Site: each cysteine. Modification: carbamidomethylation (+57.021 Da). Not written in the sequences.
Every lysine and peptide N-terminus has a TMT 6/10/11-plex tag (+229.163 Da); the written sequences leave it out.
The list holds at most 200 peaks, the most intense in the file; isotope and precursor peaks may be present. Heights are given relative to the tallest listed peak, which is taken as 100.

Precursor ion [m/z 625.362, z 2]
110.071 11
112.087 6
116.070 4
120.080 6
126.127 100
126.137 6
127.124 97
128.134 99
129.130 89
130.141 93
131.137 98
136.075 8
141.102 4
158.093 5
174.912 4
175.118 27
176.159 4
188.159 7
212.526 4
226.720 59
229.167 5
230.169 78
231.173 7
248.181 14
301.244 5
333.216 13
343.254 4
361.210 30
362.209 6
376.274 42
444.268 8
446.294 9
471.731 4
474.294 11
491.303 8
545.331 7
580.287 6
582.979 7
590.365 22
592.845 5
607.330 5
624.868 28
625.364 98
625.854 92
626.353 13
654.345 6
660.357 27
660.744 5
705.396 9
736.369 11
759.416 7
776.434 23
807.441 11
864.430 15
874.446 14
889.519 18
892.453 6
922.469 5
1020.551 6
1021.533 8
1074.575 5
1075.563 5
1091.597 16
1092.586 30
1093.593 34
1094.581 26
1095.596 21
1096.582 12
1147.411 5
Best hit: MIADVDK, probability 0.99
Modified residues: only the fixed ones
Chemical formula: C49[13C]8H98N10[15N]2O16S
Monoisotopic mass: 1248.7154 Da
Observed mass: 1248.709 Da
Order not shown by the fragments: none
Ion assignments:
376.274	y1
491.303	y2
590.365	y3
705.396	y4
776.434	y5
889.519	y6
361.210	b1
474.294	b2
545.331	b3
660.357	b4
874.446	b6
333.216	a1
446.294	a2
625.364	prec++
230.169	intact tag
126.127	reporter ion
127.124	reporter ion
128.134	reporter ion
129.130	reporter ion
130.141	reporter ion
131.137	reporter ion
231.173	intact tag 13C
362.209	b1 13C

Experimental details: Sample from Arabidopsis thaliana. Conditions of this sample: material: whole seedlings. The digestion used trypsin. Measured on Q Exactive (HCD).